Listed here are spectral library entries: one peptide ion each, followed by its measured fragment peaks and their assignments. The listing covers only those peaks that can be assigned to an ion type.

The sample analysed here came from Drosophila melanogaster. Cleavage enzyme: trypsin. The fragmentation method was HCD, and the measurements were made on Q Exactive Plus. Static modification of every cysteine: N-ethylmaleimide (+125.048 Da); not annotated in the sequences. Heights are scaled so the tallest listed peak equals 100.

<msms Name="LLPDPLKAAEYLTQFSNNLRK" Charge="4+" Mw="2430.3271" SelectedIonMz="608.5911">
<moz>183.149 185.092 199.181 211.144 213.087 227.175 230.114 310.140 339.239 366.212 423.224 439.746 503.775 552.047 552.298 554.299 594.988 610.840 644.384 665.034 692.372 703.376 731.416 735.727 756.893 773.420 792.412 827.930 878.483 891.978 948.520 997.047 1006.542 1107.590</moz>
<rel>12.8 25.7 93.3 7.9 39.7 29.2 6.2 5.6 7.4 5.9 9.7 6.8 5.6 35.2 33.5 17.1 6.8 7.2 10.6 100.0 11.0 20.5 32.9 67.4 8.8 6.5 16.4 29.8 36.2 33.2 7.1 23.5 18.2 16.7</rel>
<ann>"internal LP-CO" "internal PD-CO" "a2" "internal LP" "internal PD" "b2" "internal TQ" "internal PDP" "internal PLK" "y6(2+)" "internal LPDP" "y7(2+)" "y8(2+)" "y19(4+)" "y19(4+) isotope" "y9(2+)" "y15(3+)" "y10(2+)" "y5" "y17(3+)" "y11(2+)" "y18(3+)" "y6" "y19(3+)" "y12(2+)" "y20(3+)" "y13(2+)" "y14(2+)" "y7" "y15(2+)" "y16(2+)" "y17(2+)" "y8" "y9"</ann>
</msms>
Confidence: 0.99

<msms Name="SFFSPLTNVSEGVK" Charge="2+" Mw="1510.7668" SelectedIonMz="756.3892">
<moz>120.081 129.102 147.113 207.113 235.108 382.176 469.208 513.287 519.277 522.291 565.806 732.388 833.436 946.519 1043.574 1130.605 1277.676</moz>
<rel>68.9 22.4 10.3 81.5 90.2 25.3 11.2 7.6 10.3 54.4 12.5 11.0 24.6 12.7 100.0 41.0 18.6</rel>
<ann>"Imm-F" "y1-H2O" "y1" "a2" "b2" "b3" "b4" "y10-H2O(2+)" "y5" "y10(2+)" "y11(2+)" "y7" "y8" "y9" "y10" "y11" "y12"</ann>
</msms>
Confidence: 0.99

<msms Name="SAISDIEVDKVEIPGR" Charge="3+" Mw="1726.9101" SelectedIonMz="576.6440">
<moz>131.082 159.077 173.128 175.119 201.124 243.134 244.129 272.160 316.150 329.193 358.161 359.193 399.746 442.278 445.193 457.260 506.793 562.312 571.318 627.856 670.389 685.370 719.883 728.886 776.424 785.428 798.484 820.947 913.510 1012.578 1141.624</moz>
<rel>40.3 25.6 3.5 3.8 9.7 4.7 2.5 8.7 8.5 24.0 4.0 2.8 3.7 12.2 10.1 3.4 5.0 5.5 28.8 18.3 16.2 23.5 6.8 100.0 2.4 37.5 11.7 2.8 17.3 9.8 7.8</rel>
<ann>"a2" "b2" "internal IS-CO" "y1" "internal IS" "internal IE" "internal DK" "b3" "internal ISD" "y3" "internal DIE" "b4" "y7(2+)" "y4" "internal SDIE" "y8(2+)" "y9(2+)" "y10-H2O(2+)" "y5" "y11(2+)" "y6" "y12(2+)" "y13-H2O(2+)" "y13(2+)" "y14-H2O(2+)" "y14(2+)" "y7" "y15(2+)" "y8" "y9" "y10"</ann>
</msms>
Confidence: 0.99

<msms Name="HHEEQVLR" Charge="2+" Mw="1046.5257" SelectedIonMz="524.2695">
<moz>84.045 86.097 101.072 110.072 112.087 158.092 175.119 247.131 267.110 275.125 372.159 455.741 644.373 773.416 910.470</moz>
<rel>7.2 9.1 7.2 64.6 12.0 7.2 37.0 9.2 6.4 30.6 16.4 100.0 12.7 42.3 20.8</rel>
<ann>"Imm-E-H2O" "Imm-L/I" "Imm-Q" "Imm-H" "Imm-R-NH3" "y1-NH3" "y1" "a2" "b4(2+)" "b2" "b6-NH3(2+)" "y7(2+)" "y5" "y6" "y7"</ann>
</msms>
Confidence: 0.99

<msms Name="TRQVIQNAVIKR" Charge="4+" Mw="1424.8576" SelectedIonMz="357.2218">
<moz>101.072 175.119 241.129 258.157 303.214 350.727 386.215 406.243 414.756 416.298 457.288 468.256 471.298 485.284 515.367 586.404 700.448</moz>
<rel>17.3 47.1 10.7 24.2 12.5 17.7 64.5 100.0 24.5 34.6 31.3 11.5 17.3 95.5 29.0 25.6 16.9</rel>
<ann>"Imm-Q" "y1" "b2-NH3" "b2" "y2" "y6(2+)" "b3" "y7-NH3(2+)" "y7(2+)" "y3" "a4" "b4-NH3" "y8(2+)" "b4" "y4" "y5" "y6"</ann>
</msms>
Confidence: 0.99

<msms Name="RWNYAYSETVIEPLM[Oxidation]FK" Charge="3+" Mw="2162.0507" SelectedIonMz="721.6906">
<moz>577.256 587.356 651.354 691.332 762.386 780.399 854.394 893.482 941.422 1070.465 1153.505 1171.513 1270.583</moz>
<rel>24.4 27.0 100.0 49.0 21.0 35.7 57.4 70.6 26.8 29.7 49.0 28.5 30.0</rel>
<ann>"b9-H2O(2+)" "y5-CH4SO" "y5" "b5" "y6-H2O" "y6" "b6" "y7" "b7" "b8" "b9-H2O" "b9" "b10"</ann>
</msms>
Confidence: 0.99